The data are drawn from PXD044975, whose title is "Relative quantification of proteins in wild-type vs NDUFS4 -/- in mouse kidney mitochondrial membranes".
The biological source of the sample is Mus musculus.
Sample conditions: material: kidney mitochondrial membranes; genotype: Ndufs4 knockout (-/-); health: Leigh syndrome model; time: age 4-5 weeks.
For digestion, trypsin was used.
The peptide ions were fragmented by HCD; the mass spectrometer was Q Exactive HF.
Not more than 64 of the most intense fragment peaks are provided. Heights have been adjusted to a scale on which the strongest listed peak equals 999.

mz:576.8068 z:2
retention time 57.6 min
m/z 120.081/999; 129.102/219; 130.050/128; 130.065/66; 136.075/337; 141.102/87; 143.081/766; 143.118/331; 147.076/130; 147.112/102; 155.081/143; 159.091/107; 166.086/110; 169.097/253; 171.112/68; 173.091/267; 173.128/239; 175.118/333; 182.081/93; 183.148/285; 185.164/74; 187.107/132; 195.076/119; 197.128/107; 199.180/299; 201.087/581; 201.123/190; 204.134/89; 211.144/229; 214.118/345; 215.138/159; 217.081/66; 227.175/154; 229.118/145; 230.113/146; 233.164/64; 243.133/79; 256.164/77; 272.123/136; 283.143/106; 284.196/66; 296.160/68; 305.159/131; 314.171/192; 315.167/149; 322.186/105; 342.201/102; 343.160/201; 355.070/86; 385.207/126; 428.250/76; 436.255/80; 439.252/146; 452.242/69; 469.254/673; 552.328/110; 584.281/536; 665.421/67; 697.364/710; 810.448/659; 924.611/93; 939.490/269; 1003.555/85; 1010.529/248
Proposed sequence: AAAELIDFFR
Confidence: 99%
Other candidates: none
PTMs: none | Formula: C54H81N13O15 | Precursor error: +1.3 ppm | Backbone bonds with an ion: 8 of 9 | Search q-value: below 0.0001 | Precursor neutral mass: 1151.599 Da | Termini: one end was not made by the enzyme | Order taken from the database: none
Assigned peaks: 175.118 is y1 | 322.186 is y2 | 469.254 is y3 | 584.281 is y4 | 697.364 is y5 | 810.448 is y6 | 939.490 is y7 | 1010.529 is y8 | 143.081 is b2 | 214.118 is b3 | 343.160 is b4 | 305.159 is y2-NH3 | 315.167 is a4 | 173.091 is int. AE-CO | 199.180 is int. LI-CO | 201.087 is int. AE | 201.123 is int. ID-CO | 215.138 is int. EL-CO | 227.175 is int. LI | 229.118 is int. ID | 243.133 is int. EL | 272.123 is int. AAE | 296.160 is int. AEL-H2O | 314.171 is int. AEL | 342.201 is int. LID | 385.207 is int. AAEL | 120.081 is Imm-F